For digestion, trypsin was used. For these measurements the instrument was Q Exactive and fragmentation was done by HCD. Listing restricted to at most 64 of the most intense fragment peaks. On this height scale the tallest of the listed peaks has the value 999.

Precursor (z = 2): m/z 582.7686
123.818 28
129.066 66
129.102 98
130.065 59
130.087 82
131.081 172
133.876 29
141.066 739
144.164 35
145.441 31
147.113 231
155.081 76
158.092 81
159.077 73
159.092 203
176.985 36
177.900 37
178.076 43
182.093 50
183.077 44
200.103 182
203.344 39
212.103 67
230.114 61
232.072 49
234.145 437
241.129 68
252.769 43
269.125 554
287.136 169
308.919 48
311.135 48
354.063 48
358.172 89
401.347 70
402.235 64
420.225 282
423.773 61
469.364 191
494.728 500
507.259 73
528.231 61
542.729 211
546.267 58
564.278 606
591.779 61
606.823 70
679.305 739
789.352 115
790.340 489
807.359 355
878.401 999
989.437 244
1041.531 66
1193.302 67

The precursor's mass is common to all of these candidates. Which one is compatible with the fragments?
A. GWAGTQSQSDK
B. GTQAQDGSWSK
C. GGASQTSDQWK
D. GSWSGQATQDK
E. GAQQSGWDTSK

B, GTQAQDGSWSK.

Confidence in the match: 0.99
Peak annotations: 129.102 [y1-H2O] | 130.087 [y1-NH3] | 131.081 [a2] | 141.066 [b2-H2O] | 147.113 [y1] | 159.077 [b2] | 159.092 [immonium W] | 200.103 [internal-QA] | 212.103 [internal-TQ-H2O] | 230.114 [internal-TQ] | 234.145 [y2] | 269.125 [b3-H2O] | 287.136 [b3] | 358.172 [b4] | 420.225 [y3] | 494.728 [y9-H2O++] | 507.259 [y4] | 546.267 [y5-H2O] | 564.278 [y5] | 679.305 [y6] | 789.352 [y7-H2O] | 790.340 [y7-NH3] | 807.359 [y7] | 878.401 [y8] | 989.437 [y9-NH3]